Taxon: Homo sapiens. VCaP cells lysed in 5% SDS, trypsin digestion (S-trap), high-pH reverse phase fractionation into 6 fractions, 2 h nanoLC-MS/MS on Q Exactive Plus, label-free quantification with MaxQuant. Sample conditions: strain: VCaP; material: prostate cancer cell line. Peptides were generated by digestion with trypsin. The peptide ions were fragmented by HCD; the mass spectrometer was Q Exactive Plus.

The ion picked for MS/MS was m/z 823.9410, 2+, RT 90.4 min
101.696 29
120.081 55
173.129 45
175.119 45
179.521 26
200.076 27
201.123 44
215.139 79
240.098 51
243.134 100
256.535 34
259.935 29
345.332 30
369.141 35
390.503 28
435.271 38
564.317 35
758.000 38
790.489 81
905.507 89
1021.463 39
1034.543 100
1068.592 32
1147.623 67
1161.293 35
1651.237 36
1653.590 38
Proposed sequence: LEEQLEN[+0.9840]LIEFIR
Chance of being right: 99%
Formula: C74H119N17O25
Error: +6.8 ppm
Explained intensity: 54%
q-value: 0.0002
Source protein: Phosphomevalonate kinase (PMVK, Q15126)
Position in protein: 177-189
Neutral mass: 1645.867 Da
Ion assignments: imm. F 120.081, y1 175.119, a2 215.139, b2 243.134, y3 435.271, y4 564.317, y6 790.489, y7 905.507, y8 1034.543, y9 1147.623